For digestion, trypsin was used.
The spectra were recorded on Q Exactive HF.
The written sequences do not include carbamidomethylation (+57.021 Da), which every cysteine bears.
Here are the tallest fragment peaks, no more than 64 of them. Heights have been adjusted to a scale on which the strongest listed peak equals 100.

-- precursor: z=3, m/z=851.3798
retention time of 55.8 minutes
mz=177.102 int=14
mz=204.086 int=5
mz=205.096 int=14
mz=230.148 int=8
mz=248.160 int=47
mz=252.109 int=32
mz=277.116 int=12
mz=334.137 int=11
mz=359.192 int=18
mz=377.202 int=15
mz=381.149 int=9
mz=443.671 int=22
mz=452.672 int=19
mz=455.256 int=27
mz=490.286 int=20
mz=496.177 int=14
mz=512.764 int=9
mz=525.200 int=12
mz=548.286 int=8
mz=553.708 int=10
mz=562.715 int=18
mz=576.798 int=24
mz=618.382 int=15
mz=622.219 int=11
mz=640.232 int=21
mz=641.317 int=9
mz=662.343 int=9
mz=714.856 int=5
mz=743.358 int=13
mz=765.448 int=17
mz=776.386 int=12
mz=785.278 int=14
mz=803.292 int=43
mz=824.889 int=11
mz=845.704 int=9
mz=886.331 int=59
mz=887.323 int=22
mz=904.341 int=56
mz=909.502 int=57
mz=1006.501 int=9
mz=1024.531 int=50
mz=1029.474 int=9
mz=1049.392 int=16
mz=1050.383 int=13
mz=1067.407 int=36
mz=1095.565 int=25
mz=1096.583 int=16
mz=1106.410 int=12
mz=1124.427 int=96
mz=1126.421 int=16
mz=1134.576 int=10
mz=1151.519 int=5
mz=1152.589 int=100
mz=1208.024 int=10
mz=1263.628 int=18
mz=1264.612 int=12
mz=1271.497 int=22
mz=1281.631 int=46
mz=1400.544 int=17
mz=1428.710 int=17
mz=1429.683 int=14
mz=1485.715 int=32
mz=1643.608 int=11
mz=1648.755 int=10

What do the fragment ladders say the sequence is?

The precursor is at m/z 851.3798, its charge is 3+, and its neutral mass is 2551.118 Da.

The y series goes from the C-terminus, and its starting value is water plus a proton (19.018):
y2 248.160: +229.142 = possibly K + T
y3 377.202: +129.042 = E
y4 490.286: +113.084 = L/I
y5 618.382: +128.096 = K
y6 765.448: +147.066 = F
y8 909.502: +144.054 = possibly G + S
y9 1024.531: +115.029 = D
y10 1095.565: +71.034 = A
y11 1152.589: +57.024 = G
y12 1281.631: +129.042 = E
y13 1428.710: +147.079 = F
y14 1485.715: +57.005 = G
From: last y ion; to: whole peptide (MH+); difference: 1066.41 = an unassigned stretch

b ladder as read from the N-terminus, with a proton (1.007) as the base:
b2 252.109: +251.102 = possibly H + N
b3 381.149: +129.040 = E
b4 496.177: +115.028 = D
b6 640.232: +144.055 = possibly G + S
b7 803.292: +163.060 = Y
b8 904.341: +101.049 = T
b9 1067.407: +163.066 = Y
b10 1124.427: +57.020 = G
b11 1271.497: +147.070 = F
b12 1400.544: +129.047 = E

Combined: [gap 251.102]ED[gap 144.055]YTYGFEGAD[gap 144.054]FKLE[gap 229.142]. These steps give only the mass of each gap. L stands for leucine or isoleucine, which have the same mass.

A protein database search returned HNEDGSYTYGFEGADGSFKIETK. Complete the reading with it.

The gap of 251.102 is HN, calculated 251.102.
The gap of 144.055 is GS, calculated 144.053.
The gap of 144.054 is GS, calculated 144.053.
The gap of 229.142 is TK, calculated 229.143.
The whole peptide comes to 2551.114 Da, against 2551.118 measured.

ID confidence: 0.99
Peak labels: 177.102: int GF-CO, 205.096: int GF, 230.148: y(2)-H2O, 248.160: y(2), 252.109: b(2), 277.116: int FE, 334.137: int GFE, 359.192: y(3)-H2O, 377.202: y(3), 381.149: b(3), 443.671: b(8)-H2O 2+, 452.672: b(8) 2+, 455.256: y(8) 2+, 490.286: y(4), 496.177: b(4), 512.764: y(9) 2+, 525.200: b(9)-H2O 2+, 548.286: y(10) 2+, 553.708: b(10)-H2O 2+, 562.715: b(10) 2+, 576.798: y(11) 2+, 618.382: y(5), 622.219: b(6)-H2O, 640.232: b(6), 641.317: y(12) 2+, 714.856: y(13) 2+, 743.358: y(14) 2+, 765.448: y(6), 785.278: b(7)-H2O, 803.292: b(7), 824.889: y(15) 2+, 845.704: precursor-NH3 3+, 886.331: b(8)-H2O, 887.323: b(8)-NH3, 904.341: b(8), 909.502: y(8), 1024.531: y(9), 1049.392: b(9)-H2O, 1050.383: b(9)-NH3, 1067.407: b(9), 1095.565: y(10), 1106.410: b(10)-H2O, 1124.427: b(10), 1134.576: y(11)-H2O, 1152.589: y(11), 1208.024: y(22) 2+, 1263.628: y(12)-H2O, 1264.612: y(12)-NH3, 1271.497: b(11), 1281.631: y(12), 1400.544: b(12), 1428.710: y(13), 1485.715: y(14), 1643.608: b(15)